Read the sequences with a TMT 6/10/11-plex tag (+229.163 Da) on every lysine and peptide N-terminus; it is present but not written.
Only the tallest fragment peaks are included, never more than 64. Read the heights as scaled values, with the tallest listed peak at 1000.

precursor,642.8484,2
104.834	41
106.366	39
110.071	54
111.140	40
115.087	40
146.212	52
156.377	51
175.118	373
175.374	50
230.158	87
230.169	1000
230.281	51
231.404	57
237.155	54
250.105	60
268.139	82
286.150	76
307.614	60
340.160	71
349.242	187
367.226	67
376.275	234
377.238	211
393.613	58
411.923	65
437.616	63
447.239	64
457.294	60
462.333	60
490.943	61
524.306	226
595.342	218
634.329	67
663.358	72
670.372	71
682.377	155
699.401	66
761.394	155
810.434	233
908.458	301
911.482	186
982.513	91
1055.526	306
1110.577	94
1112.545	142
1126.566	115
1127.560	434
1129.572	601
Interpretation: FFASQTAQR (high, 99%)
Modified residues: only the fixed ones | Cleavages seen: 8 of 8 | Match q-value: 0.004 | Specificity: one end was not made by the enzyme | Stretches of unproven order: none
Interpreted peaks: 175.118 y1; 230.169 tag ion; 286.150 y2-NH3; 349.242 a1; 377.238 b1; 524.306 b2; 595.342 b3; 634.329 precursor-NH3^2; 682.377 b4; 761.394 y7; 810.434 b5; 908.458 y8; 911.482 b6; 982.513 b7; 1110.577 b8

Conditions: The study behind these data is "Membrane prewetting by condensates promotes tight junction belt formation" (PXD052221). Source organism: Canis lupus familiaris. The sample: strain: MDCK-II. Proteolysis: trypsin. Acquisition instrument: Orbitrap Fusion Lumos.